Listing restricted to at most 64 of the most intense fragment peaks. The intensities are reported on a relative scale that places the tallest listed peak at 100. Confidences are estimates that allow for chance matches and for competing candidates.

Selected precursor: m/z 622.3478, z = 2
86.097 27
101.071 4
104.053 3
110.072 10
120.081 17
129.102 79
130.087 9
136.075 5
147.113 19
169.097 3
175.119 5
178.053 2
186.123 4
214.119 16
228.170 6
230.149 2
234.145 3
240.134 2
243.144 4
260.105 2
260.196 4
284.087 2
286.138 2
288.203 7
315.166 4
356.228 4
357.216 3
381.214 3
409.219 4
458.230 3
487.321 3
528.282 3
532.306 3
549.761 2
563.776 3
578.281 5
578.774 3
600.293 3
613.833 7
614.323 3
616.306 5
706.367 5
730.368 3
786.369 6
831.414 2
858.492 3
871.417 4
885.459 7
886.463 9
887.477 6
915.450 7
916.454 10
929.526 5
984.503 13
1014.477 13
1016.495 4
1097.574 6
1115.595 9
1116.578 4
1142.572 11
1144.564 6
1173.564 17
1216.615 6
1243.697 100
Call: KGEAEELGGLIK
How sure: firm
Elemental formula: C54H94N14O19
Calculated monoisotopic mass: 1242.6820 Da
Share of listed intensity explained: 36%
Protein: PCI domain-containing protein (NEMVEDRAFT_v1g219029, A7SXG5)
Taxon: Nematostella vectensis
Order taken from the database: E5-L7
Peak assignments:
ion	m/z
y1	147.113
y2	260.196
y5	487.321
y8	858.492
y9	929.526
y11	1115.595
b2	186.123
b3	315.166
b9	871.417
b10	984.503
b11	1097.574
y1-H2O	129.102
y1-NH3	130.087
b2-NH3	169.097
parent-NH3++	613.833
immonium L/I	86.097

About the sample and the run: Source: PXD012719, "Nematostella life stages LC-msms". Taxonomy: Nematostella vectensis. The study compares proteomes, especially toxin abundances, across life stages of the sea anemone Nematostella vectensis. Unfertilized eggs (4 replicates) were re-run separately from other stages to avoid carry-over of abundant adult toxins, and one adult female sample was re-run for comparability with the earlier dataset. Proteins were subjected to digestion with trypsin. The instrument in this experiment was Q Exactive. Note that fragments of known charge are reported as if singly charged.